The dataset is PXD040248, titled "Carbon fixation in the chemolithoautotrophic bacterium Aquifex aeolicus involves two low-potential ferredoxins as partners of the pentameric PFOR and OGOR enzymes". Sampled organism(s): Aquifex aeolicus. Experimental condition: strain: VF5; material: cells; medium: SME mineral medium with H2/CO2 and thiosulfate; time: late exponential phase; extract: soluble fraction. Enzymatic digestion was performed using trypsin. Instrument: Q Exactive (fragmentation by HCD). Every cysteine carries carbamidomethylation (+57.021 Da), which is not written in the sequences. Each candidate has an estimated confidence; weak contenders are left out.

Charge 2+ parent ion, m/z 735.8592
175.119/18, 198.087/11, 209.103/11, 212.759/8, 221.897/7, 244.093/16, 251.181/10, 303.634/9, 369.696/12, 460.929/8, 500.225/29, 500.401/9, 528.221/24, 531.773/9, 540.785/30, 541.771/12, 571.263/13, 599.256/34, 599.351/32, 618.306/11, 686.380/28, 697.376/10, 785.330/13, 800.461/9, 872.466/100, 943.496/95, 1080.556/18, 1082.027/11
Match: GGEFHAWSPEVVR
Certainty: 99%
Modified residues: none
Monoisotopic mass: 1469.7052 Da
Mass error: -0.9 ppm
Share of listed intensity explained: 79%
Protein match: Glutamate synthase [NADPH] large chain (gltB, O67512)
Location: 805-817
Organism: Aquifex aeolicus
Residues whose order the peaks leave open: G1-E3, P9-V12
Assignments: y7 (872.466) | y8 (943.496) | b6 (599.256) | y5 (599.351) | y9^2+ (540.785) | a5 (500.225) | y6 (686.380) | b5 (528.221) | y1 (175.119) | y9 (1080.556) | b3 (244.093) | b7 (785.330) | a6 (571.263) | internal HA (209.103) | y9-H2O^2+ (531.773)